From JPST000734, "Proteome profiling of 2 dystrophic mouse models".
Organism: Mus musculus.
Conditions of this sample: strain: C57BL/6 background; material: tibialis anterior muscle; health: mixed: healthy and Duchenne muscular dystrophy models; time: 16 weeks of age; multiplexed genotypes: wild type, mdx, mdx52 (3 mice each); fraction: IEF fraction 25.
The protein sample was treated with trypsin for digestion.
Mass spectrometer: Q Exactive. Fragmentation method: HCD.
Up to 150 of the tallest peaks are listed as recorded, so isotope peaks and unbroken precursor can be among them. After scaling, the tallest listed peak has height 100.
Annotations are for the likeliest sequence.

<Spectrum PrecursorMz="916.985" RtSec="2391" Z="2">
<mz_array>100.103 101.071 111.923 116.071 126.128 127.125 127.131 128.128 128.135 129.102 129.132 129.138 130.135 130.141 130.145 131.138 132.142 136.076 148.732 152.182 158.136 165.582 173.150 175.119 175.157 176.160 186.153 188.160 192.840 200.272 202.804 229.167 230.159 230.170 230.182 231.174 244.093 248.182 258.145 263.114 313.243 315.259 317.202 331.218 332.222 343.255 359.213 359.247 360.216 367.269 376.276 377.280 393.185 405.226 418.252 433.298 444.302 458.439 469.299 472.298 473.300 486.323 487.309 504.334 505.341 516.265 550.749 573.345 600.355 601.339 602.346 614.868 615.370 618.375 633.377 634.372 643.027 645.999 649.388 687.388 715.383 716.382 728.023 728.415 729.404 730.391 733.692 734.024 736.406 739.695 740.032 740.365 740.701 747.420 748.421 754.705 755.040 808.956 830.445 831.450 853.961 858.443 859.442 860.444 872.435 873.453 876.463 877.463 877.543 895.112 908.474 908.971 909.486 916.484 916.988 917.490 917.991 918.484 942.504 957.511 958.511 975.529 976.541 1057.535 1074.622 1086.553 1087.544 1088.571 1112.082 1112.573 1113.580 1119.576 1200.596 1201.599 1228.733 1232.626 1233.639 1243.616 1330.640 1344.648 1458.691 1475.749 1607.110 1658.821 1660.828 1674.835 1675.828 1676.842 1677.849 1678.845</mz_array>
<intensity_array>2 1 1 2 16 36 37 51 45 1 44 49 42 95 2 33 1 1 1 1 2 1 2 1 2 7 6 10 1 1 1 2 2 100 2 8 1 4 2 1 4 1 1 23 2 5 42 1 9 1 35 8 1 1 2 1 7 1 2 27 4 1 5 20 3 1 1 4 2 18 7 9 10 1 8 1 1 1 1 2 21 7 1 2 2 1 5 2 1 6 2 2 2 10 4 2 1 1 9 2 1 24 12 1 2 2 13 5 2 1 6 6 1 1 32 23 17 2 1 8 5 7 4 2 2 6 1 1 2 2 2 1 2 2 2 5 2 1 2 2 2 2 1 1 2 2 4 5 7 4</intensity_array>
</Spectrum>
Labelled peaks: 376.276 y_1 +K[+229.1629]; 504.334 y_2 +Q; 633.377 y_3 +E; 747.420 y_4 +N; 876.463 y_5 +E; 975.529 y_6 +V; 1232.626 y_8 +NE[+14.0157]; 359.213 b_1 +[+229.1629]-E; 472.298 b_2 +L; 601.339 b_3 +E; 715.383 b_4 +N; 858.443 b_5 +E[+14.0157]; 957.511 b_6 +V; 1086.553 b_7 +E; 1200.596 b_8 +N; 359.247 y_1-NH3; 486.323 y_2-H2O; 487.309 y_2-NH3; 615.370 y_3-H2O; 729.404 y_4-H2O; 730.391 y_4-NH3; 1344.648 y_9-NH3; 331.218 a_1; 444.302 a_2; 573.345 a_3; 687.388 a_4; 830.445 a_5; 908.474 precursor-NH3^2+; 916.988 precursor^2+; 244.093 internal EN; 101.071 imm(Q); 230.170 tag ion; 126.128 reporter ion; 127.125 reporter ion; 127.131 reporter ion; 128.128 reporter ion; 128.135 reporter ion; 129.132 reporter ion; 129.138 reporter ion; 130.135 reporter ion; 130.141 reporter ion; 130.145 reporter ion; 131.138 reporter ion; 132.142 reporter ion iso1; 231.174 tag ion iso1; 332.222 a_1 iso1; 360.216 b_1 iso1; 377.280 y_1 iso1; 473.300 b_2 iso1; 505.341 y_2 iso1; 602.346 b_3 iso1; 716.382 b_4 iso1; 748.421 y_4 iso1; 831.450 a_5 iso1; 859.442 b_5 iso1; 860.444 b_5 iso2; 877.463 y_5 iso1; 908.971 precursor-NH3^2+ iso1; 917.490 precursor^2+ iso1; 917.991 precursor^2+ iso2; 958.511 b_6 iso1; 976.541 y_6 iso1; 1201.599 b_8 iso1; 1233.639 y_8 iso1
Likeliest peptide: [+229.1629]-ELENE[+14.0157]VENEQK[+229.1629] (0.90)
Calculated mass: 1831.9569 Da; Explained intensity: 85%; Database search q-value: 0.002; Neutral mass: 1831.955 Da